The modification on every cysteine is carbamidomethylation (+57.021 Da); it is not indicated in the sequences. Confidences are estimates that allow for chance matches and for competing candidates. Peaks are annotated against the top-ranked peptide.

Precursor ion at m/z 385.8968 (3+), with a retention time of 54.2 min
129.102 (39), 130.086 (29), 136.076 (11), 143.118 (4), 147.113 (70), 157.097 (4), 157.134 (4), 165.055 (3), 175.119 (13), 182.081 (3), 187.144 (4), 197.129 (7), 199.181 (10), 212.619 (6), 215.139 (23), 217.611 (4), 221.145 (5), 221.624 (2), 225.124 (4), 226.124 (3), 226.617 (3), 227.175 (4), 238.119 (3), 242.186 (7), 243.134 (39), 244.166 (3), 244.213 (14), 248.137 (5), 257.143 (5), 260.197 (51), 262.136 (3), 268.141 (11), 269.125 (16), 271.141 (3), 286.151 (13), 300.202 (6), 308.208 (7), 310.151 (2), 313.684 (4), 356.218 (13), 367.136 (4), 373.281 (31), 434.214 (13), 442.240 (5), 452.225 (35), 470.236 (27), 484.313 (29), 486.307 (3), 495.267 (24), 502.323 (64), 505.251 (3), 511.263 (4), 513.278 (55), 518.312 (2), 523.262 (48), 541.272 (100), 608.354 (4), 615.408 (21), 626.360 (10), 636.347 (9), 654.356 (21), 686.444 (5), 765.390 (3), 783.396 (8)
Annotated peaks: y1 (147.11), y2 (260.20), y3 (373.28), y3^2 (187.14), y4 (502.32), y5 (615.41), y5^2 (308.21), y6 (686.44), b2 (286.15), b4 (470.24), b5 (541.27), b5^2 (271.14), b6 (654.36), b7 (783.40), y1-H2O (129.10), y1-NH3 (130.09), y2-H2O (242.19), y4-H2O (484.31), b2-H2O (268.14), b2-NH3 (269.13), b4-H2O (452.23), b4-H2O^2 (226.62), b5-H2O (523.26), b5-H2O^2 (262.14), b6-H2O (636.35), b7-H2O (765.39), a4 (442.24), a5 (513.28), a6 (626.36), internal LL-CO (199.18), internal LE-CO (215.14), internal LE-H2O (225.12), internal LL (227.18), internal LE (243.13), internal LEL (356.22)
Best match: ERPSALELLK
Chance of being right: 99%
Competing matches: n/a
Mass error: +2.3 ppm | Share of listed intensity explained: 83% | Source protein: non-specific serine/threonine protein kinase (EHI_156670, C4MB14) | Protein positions: 263-272 | Taxon: Entamoeba histolytica | Neutral mass: 1154.669 Da | Stretches of unproven order: E1-R2, P3-S4

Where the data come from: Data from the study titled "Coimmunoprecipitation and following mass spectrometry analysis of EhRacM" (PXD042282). The sample under study is from Entamoeba histolytica HM-1:IMSS. The proteins were cleaved with trypsin. The mass spectrometer was Orbitrap Fusion Lumos.